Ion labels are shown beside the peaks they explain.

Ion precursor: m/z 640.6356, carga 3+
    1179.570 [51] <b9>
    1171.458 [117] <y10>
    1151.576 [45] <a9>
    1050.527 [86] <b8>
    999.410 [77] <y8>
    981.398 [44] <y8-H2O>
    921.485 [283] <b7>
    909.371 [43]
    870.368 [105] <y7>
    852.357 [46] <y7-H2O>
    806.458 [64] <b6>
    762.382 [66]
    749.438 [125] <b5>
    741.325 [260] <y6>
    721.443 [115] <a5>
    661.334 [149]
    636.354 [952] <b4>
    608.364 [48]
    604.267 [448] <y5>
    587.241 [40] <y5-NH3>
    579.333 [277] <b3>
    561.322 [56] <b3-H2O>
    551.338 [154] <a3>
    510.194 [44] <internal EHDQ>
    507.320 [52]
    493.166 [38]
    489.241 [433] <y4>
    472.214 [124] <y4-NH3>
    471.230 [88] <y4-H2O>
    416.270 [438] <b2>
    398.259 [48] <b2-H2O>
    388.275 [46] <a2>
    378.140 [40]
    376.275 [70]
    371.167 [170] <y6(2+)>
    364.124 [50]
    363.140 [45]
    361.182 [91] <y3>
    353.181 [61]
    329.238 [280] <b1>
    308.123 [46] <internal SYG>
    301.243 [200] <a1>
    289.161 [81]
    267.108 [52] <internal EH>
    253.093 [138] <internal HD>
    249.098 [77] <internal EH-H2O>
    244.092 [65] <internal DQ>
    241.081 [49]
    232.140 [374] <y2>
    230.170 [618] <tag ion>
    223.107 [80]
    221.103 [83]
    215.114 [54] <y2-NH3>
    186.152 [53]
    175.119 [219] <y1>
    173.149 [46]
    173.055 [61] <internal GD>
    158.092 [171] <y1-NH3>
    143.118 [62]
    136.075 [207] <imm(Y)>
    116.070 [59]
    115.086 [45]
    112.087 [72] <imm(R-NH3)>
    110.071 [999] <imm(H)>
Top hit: (tmt)-VSYGIGDEEHDQEGR
Estimated confidence: confident, 99%
PTMs: a TMT 6/10/11-plex tag on the N-terminus
Chemical formula: C77[13C]4H123N22[15N]O31
Mass error: -0.5 ppm
Explained intensity: 87%
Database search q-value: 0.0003
Protein: DNA repair nuclease/redox regulator APEX1 (APEX1, P27695)
Position in protein: 142-156
Species: Homo sapiens
Stretches of unproven order: none

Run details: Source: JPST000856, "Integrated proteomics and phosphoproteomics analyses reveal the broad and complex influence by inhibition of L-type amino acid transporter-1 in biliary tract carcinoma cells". The sample under study is from Homo sapiens. The sample: strain: HuCCT1; material: biliary tract cancer cells; extract: whole proteome. Proteolysis was carried out with trypsin. The instrument used was Q Exactive.